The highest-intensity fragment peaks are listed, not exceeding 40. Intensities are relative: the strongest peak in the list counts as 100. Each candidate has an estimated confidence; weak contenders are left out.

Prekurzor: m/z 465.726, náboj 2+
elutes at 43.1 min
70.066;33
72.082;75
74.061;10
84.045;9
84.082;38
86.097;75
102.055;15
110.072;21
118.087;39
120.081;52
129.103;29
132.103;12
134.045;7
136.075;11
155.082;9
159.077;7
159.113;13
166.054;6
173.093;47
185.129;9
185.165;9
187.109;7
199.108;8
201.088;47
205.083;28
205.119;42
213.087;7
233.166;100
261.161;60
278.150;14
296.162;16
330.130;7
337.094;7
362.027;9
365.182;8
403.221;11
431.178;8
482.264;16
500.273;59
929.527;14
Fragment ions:
* 118.087 = y1 +V
* 205.119 = y2 +S
* 403.221 = y4 +PT
* 500.273 = y5 +P
* 201.088 = b2 +AE
* 330.130 = b3 +E
* 431.178 = b4 +T
* 187.109 = y2-H2O
* 482.264 = y5-H2O
* 173.093 = a2
* 278.150 = int. TPP-H2O
* 296.162 = int. TPP
* 70.066 = immonium P
* 72.082 = immonium V
* 74.061 = immonium T
* 84.045 = immonium E-H2O
* 102.055 = immonium E
Top candidate: AEETPPTSV (confident, 99%)
Mods: none
Matched intensity: 46%
Bonds covered: 6 of 8
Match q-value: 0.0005
Protein match: Microtubule-associated protein 1S (MAP1S, Q66K74)
Location: 779-787
Species: Homo sapiens
Residues the ladder does not order: A1-E2, P6-T7

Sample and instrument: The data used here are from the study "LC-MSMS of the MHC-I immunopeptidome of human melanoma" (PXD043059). Biological source: Homo sapiens. Sample conditions: extract: MHC class I immunoprecipitated peptides. The peptides were measured without protease digestion. The data come from orbitrap.